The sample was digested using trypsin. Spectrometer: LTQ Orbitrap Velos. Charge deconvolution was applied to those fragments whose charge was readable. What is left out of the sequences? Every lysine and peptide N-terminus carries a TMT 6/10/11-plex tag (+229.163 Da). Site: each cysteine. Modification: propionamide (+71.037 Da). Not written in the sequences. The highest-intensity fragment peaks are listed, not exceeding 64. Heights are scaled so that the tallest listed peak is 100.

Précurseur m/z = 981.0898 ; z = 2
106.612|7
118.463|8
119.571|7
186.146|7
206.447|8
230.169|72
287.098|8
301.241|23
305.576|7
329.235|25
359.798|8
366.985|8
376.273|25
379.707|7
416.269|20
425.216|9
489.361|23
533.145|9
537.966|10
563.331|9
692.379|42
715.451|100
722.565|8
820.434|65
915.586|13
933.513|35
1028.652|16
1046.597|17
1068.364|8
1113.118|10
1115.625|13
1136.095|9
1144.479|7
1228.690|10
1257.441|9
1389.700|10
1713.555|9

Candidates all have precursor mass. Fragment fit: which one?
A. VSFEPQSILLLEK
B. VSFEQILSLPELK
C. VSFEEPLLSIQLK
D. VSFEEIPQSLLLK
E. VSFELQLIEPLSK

Best fit: B

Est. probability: 99%
Fragment assignments:
y1 +K	376.273
y2 +L	489.361
y4 +PE	715.451
y6 +SL	915.586
y7 +L	1028.652
b1 +V	329.235
b2 +S	416.269
b3 +F	563.331
b4 +E	692.379
b5 +Q	820.434
b6 +I	933.513
b7 +L	1046.597
b8-H2O	1115.625
b9-H2O	1228.690
a1	301.241
cleaved tag	230.169